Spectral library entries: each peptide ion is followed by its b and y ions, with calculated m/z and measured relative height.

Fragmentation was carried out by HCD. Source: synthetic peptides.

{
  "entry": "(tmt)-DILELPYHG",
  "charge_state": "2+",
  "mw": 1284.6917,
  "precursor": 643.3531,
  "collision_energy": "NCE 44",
  "data": [[213.098, 64, "y_2"], [345.197, 42, "b_1"], [376.162, 3, "y_3"], [458.281, 41, "b_2"], [473.214, 3, "y_4"], [571.365, 46, "b_3"], [700.408, 100, "b_4"], [813.492, 24, "b_5"], [910.545, 3, "b_6"]]
}

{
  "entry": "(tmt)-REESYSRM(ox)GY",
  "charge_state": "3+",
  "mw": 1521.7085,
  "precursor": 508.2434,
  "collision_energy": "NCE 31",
  "data": [[182.081, 49, "y_1"], [193.639, 19, "b_1^2"], [239.103, 38, "y_2"], [258.161, 34, "b_2^2"], [322.682, 100, "b_3^2"], [366.198, 28, "b_4^2"], [386.138, 9, "y_3"], [386.271, 3, "b_1"], [447.730, 25, "b_5^2"], [491.246, 37, "b_6^2"], [542.239, 14, "y_4"], [569.296, 18, "b_7^2"], [629.271, 51, "y_5"], [671.325, 4, "b_9^2"], [792.334, 20, "y_6"], [879.367, 24, "y_7"], [981.484, 4, "b_6"], [1008.409, 5, "y_8"]]
}

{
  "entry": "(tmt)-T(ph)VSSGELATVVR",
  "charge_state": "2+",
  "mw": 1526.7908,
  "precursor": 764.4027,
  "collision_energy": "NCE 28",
  "data": [[175.119, 85, "y_1"], [274.187, 12, "y_2"], [373.256, 11, "y_3"], [411.184, 100, "b_1"], [474.303, 14, "y_4"], [510.253, 16, "b_2"], [545.341, 15, "y_5"], [597.285, 8, "b_3"], [658.425, 40, "y_6"], [787.467, 8, "y_7"], [844.489, 26, "y_8"], [870.381, 25, "b_6"], [931.521, 38, "y_9"], [983.465, 8, "b_7"], [1018.553, 81, "y_10"], [1054.502, 10, "b_8"], [1117.621, 87, "y_11"], [1353.686, 7, "b_11"]]
}

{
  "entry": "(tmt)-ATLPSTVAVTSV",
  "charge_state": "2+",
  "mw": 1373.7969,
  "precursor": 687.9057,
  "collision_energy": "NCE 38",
  "data": [[118.086, 4, "y_1"], [205.118, 25, "y_2"], [301.207, 5, "b_1"], [306.166, 6, "y_3"], [402.255, 17, "b_2"], [515.339, 87, "b_3"], [575.340, 10, "y_6"], [699.424, 21, "b_5"], [800.472, 100, "b_6"], [899.540, 32, "b_7"], [970.577, 51, "b_8"], [1069.646, 7, "b_9"]]
}

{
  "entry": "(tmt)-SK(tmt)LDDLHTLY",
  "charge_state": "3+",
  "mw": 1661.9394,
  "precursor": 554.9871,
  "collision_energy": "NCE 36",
  "data": [[182.081, 1, "y_1"], [295.165, 2, "y_2"], [451.789, 8, "b_4^2"], [509.303, 100, "b_5^2"], [565.845, 68, "b_6^2"], [634.374, 6, "b_7^2"], [1017.598, 4, "b_5"], [1130.682, 2, "b_6"]]
}

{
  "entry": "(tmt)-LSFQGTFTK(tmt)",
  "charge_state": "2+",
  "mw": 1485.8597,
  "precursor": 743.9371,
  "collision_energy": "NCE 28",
  "data": [[343.254, 100, "b_1"], [705.413, 50, "b_4"], [782.461, 50, "y_5"], [1144.620, 50, "y_8"]]
}

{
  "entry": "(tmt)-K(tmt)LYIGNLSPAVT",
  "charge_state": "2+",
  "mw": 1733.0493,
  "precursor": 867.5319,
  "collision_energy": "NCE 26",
  "data": [[219.134, 3, "y_2"], [387.224, 25, "y_4"], [474.256, 5, "y_5"], [574.366, 7, "b_6^2"], [587.428, 2, "b_1"], [630.908, 20, "b_7^2"], [674.424, 85, "b_8^2"], [700.512, 2, "b_2"], [722.950, 2, "b_9^2"], [758.469, 86, "b_10^2"], [808.003, 100, "b_11^2"], [863.576, 4, "b_3"], [976.660, 6, "b_4"], [1033.681, 2, "b_5"], [1147.724, 5, "b_6"], [1260.808, 13, "b_7"], [1347.840, 45, "b_8"], [1515.930, 1, "b_10"]]
}

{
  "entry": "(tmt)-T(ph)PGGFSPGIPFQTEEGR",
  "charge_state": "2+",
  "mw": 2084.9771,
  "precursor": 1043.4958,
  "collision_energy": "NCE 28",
  "data": [[175.119, 5, "y_1"], [232.140, 7, "y_2"], [361.183, 5, "y_3"], [411.184, 100, "b_1"], [565.258, 6, "b_3"], [591.273, 4, "y_5"], [615.809, 2, "y_11^2"], [622.280, 4, "b_4"], [719.332, 3, "y_6"], [769.348, 7, "b_5"], [856.380, 6, "b_6"], [963.453, 37, "y_8"], [1123.539, 14, "b_9"], [1133.559, 5, "y_10"], [1230.611, 23, "y_11"], [1317.643, 9, "y_12"], [1464.712, 4, "y_13"], [1521.733, 3, "y_14"], [1675.807, 57, "y_16"]]
}

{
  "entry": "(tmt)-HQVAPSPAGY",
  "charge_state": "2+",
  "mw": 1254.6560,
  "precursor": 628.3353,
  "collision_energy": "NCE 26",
  "data": [[182.081, 3, "y_1"], [239.103, 7, "y_2"], [310.140, 3, "y_3"], [367.229, 4, "b_1"], [381.727, 3, "b_5^2"], [407.193, 68, "y_4"], [425.243, 19, "b_6^2"], [473.769, 4, "b_7^2"], [494.225, 5, "y_5"], [495.288, 14, "b_2"], [509.288, 38, "b_8^2"], [537.798, 28, "b_9^2"], [591.277, 36, "y_6"], [594.356, 32, "b_3"], [662.314, 13, "y_7"], [665.393, 100, "b_4"], [761.383, 1, "y_8"], [762.446, 4, "b_5"], [849.478, 92, "b_6"], [1017.568, 9, "b_8"], [1074.589, 5, "b_9"]]
}